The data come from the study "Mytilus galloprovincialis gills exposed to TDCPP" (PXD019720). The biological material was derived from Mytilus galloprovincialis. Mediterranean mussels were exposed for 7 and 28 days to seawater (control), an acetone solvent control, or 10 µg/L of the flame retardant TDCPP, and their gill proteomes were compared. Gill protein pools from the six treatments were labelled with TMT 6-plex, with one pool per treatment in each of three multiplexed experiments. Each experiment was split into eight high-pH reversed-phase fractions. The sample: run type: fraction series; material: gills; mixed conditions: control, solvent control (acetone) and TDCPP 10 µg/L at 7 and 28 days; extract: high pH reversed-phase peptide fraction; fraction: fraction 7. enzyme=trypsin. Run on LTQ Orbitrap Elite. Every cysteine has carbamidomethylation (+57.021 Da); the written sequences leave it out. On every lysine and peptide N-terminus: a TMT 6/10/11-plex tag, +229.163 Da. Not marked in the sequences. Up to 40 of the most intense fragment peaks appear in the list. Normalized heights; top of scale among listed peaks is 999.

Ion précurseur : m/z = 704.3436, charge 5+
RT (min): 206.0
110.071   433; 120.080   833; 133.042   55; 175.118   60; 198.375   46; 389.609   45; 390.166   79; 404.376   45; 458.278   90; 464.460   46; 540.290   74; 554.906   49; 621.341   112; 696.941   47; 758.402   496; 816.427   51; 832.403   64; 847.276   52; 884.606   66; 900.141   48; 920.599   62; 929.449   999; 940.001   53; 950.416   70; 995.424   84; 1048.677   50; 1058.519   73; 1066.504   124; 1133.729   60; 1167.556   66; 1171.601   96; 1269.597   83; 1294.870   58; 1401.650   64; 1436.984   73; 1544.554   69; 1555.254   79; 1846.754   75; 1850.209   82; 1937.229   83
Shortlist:
1. LDYHHYLPLFFDGLCETTHPYEFFAR | 0.90
Modified residues: only the fixed ones; Formula: C165[13C]4H230N37[15N]O43S; Calculated mass: 3516.6804 Da; Mass error: +0.3 ppm; Matched intensity: 72%; Backbone bonds with an ion: 12 of 25; From protein: Uncharacterized protein (MGAL_10B018108, A0A8B6ES13); Location: 98-123
Ion assignments: 110.071 -> imm. H; 120.080 -> imm. F; 133.042 -> imm. C(cam); 175.118 -> y1; 390.166 -> int(PYE); 458.278 -> b2; 540.290 -> y4; 621.341 -> b3; 758.402 -> b4; 832.403 -> y6; 929.449 -> y7; 995.424 -> y16++; 1058.519 -> b6; 1066.504 -> y8; 1167.556 -> y9; 1171.601 -> b7